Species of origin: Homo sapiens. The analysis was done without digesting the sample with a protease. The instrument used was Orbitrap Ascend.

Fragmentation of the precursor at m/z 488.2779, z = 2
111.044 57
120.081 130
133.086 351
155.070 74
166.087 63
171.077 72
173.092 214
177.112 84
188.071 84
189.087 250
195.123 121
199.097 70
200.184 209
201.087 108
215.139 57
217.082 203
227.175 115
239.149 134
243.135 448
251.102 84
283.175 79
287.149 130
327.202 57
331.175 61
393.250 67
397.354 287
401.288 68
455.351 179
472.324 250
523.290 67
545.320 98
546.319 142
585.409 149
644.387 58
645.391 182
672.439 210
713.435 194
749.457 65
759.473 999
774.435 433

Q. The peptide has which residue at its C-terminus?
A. It is leucine or isoleucine (L/I).

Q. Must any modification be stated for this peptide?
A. No, none to report.

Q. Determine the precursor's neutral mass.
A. 974.541 Da, the result of (m/z minus 1.00728) times 2.

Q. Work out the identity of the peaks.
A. 401.288 [y3 +LRL]; 472.324 [y4 +A]; 585.409 [y5 +L]; 672.439 [y6 +S]; 759.473 [y7 +S]; 217.082 [b2 +SE]; 189.087 [a2]

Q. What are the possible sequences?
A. SESSLALRL - 99%

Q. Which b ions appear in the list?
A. b2.

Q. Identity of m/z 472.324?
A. m/z 472.324, ion y4, the last 4 residues (ALRL), charge 1+.

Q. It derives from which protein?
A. Scavenger receptor cysteine-rich domain-containing protein DMBT1 (DMBT1, Q9UGM3), residues 228 to 236.

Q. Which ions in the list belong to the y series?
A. y3, y4, y5, y6 and y7.